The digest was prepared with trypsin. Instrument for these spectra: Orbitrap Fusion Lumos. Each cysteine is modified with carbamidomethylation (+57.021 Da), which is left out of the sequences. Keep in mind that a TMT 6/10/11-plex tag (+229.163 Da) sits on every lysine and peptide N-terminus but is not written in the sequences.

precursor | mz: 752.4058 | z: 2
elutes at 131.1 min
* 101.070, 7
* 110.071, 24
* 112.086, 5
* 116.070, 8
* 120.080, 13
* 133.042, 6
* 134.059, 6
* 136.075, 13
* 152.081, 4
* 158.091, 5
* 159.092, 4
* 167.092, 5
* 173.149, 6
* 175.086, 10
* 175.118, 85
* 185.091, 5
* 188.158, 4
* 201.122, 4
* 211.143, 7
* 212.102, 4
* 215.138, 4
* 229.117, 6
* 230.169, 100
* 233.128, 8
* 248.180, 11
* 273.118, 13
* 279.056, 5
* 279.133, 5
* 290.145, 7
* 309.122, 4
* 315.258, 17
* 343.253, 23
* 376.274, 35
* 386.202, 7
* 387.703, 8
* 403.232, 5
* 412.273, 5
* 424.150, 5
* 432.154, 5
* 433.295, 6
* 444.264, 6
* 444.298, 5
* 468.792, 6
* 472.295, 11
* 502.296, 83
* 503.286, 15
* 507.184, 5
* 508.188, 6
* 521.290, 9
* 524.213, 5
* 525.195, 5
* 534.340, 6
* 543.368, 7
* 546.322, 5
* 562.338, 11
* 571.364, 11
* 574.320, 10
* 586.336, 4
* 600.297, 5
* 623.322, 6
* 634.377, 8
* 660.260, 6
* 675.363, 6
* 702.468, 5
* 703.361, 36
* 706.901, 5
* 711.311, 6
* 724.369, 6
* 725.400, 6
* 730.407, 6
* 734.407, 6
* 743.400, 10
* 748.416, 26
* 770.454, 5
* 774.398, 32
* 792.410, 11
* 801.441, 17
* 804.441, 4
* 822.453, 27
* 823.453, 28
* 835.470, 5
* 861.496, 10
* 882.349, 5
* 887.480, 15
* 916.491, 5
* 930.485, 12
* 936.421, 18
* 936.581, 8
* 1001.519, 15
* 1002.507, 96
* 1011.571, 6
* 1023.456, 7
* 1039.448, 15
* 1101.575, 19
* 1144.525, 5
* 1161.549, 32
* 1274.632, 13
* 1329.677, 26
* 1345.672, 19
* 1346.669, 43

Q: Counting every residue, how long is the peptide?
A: Residues: 11.

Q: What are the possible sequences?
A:
1. LCAEALDVLDR, very high

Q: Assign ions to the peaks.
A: [(112.086, "immonium R-NH3"), (133.042, "immonium C(cam)"), (158.091, "y1-NH3"), (175.118, "y1"), (201.122, "int. LD-CO"), (229.117, "int. LD"), (230.169, "whole tag"), (273.118, "y2-NH3"), (290.145, "y2"), (315.258, "a1"), (343.253, "b1"), (386.202, "y3-NH3"), (403.232, "y3"), (432.154, "int. CAEA"), (502.296, "y4"), (503.286, "b2"), (546.322, "a3"), (574.320, "b3"), (600.297, "y5-NH3"), (675.363, "a4"), (703.361, "b4"), (730.407, "y6"), (743.400, "prec-H2O^2"), (774.398, "b5"), (801.441, "y7"), (887.480, "b6"), (930.485, "y8"), (1001.519, "y9"), (1002.507, "b7"), (1101.575, "b8"), (1144.525, "y10-NH3"), (1161.549, "y10"), (1329.677, "b10")]

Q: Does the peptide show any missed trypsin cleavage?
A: Missed cleavages: none.

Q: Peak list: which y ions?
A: y1, y2, y3, y4, y6, y7, y8, y9 and y10.

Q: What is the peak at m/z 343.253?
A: What appears at m/z 343.253 is b1, namely the first residue (L), charge 1+.